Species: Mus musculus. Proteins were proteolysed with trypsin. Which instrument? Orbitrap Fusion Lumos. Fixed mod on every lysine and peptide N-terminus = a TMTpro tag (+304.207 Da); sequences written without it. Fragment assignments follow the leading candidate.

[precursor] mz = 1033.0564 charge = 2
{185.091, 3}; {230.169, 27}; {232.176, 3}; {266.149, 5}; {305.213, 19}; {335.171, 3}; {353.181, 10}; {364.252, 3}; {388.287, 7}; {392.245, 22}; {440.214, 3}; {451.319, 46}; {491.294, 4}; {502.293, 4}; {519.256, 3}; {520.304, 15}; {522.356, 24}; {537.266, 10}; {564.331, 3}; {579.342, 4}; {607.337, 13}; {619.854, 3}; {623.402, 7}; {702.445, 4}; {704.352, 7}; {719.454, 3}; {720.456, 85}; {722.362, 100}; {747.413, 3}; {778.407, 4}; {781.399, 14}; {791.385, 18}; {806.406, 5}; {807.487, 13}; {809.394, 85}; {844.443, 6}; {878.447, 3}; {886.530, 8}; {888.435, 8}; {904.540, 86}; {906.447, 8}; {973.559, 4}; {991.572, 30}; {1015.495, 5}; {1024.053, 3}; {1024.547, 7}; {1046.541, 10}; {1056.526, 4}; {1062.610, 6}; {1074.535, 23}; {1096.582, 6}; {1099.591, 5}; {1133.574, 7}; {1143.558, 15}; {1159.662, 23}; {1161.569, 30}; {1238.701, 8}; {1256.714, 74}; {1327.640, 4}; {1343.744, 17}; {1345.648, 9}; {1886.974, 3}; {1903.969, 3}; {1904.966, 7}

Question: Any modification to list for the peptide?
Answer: No.

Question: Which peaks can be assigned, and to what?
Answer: 451.319 = y1 | 522.356 = y2 | 623.402 = y3 | 720.456 = y4 | 807.487 = y5 | 904.540 = y6 | 991.572 = y7 | 1062.610 = y8 | 1159.662 = y9 | 1256.714 = y10 | 1343.744 = y11 | 392.245 = b1 | 520.304 = b2 | 607.337 = b3 | 722.362 = b4 | 809.394 = b5 | 906.447 = b6 | 1074.535 = b8 | 1161.569 = b9 | 1345.648 = b11 | 702.445 = y4-H2O | 886.530 = y6-H2O | 973.559 = y7-H2O | 1238.701 = y10-H2O | 619.854 = y10-H2O²⁺ | 502.293 = b2-H2O | 704.352 = b4-H2O | 791.385 = b5-H2O | 888.435 = b6-H2O | 1056.526 = b8-H2O | 1143.558 = b9-H2O | 1327.640 = b11-H2O | 364.252 = a1 | 579.342 = a3 | 781.399 = a5 | 878.447 = a6 | 1046.541 = a8 | 1133.574 = a9 | 1024.053 = precursor-H2O²⁺ | 1024.547 = precursor-NH3²⁺ | 185.091 = int(SP) | 266.149 = int(PPA) | 353.181 = int(SPPA) | 440.214 = int(PASPS) | 537.266 = int(PPASPS) | 305.213 = whole tag

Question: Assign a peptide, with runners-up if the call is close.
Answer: SQSDSPPASPSPTAK - very high, 99%

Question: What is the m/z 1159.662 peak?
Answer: The ion at m/z 1159.662 is y9, corresponding to the last 9 residues (PASPSPTAK), charge 1+.

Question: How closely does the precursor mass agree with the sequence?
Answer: m/z (calc) = 1033.0565; error = -0.1 ppm.

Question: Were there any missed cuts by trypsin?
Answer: Missed cleavages: none.